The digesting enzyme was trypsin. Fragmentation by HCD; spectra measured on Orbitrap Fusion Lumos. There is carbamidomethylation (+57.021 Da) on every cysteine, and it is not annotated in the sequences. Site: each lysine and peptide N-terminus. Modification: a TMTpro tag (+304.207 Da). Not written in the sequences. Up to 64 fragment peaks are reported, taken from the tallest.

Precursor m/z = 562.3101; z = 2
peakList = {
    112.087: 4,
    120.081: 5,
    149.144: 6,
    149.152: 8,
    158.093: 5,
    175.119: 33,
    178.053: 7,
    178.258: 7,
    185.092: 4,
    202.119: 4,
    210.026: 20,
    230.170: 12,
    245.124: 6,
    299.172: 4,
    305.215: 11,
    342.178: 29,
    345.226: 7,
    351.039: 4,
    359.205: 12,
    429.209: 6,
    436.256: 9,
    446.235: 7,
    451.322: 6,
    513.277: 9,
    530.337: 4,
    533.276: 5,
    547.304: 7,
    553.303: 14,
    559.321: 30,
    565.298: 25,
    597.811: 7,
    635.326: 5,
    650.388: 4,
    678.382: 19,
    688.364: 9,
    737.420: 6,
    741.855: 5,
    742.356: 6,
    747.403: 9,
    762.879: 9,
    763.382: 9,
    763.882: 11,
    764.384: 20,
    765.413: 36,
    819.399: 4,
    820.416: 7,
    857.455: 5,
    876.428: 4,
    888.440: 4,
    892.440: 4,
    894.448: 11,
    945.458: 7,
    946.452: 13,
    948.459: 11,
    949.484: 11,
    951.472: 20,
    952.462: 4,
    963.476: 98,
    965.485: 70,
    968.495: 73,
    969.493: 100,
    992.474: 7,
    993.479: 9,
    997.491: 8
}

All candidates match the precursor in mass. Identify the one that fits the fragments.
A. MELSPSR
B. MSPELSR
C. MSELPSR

Option A.

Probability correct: 0.99
Assigned peaks: 112.087 Imm-R-17 | 158.093 y1-17 | 175.119 y1 | 245.124 y2-17 | 305.215 whole tag | 342.178 y3-17 | 359.205 y3 | 429.209 y4-17 | 436.256 b1 | 446.235 y4 | 553.303 parent-18^2 | 559.321 y5 | 565.298 b2 | 650.388 a3 | 678.382 b3 | 688.364 y6 | 737.420 a4 | 747.403 b4-18 | 765.413 b4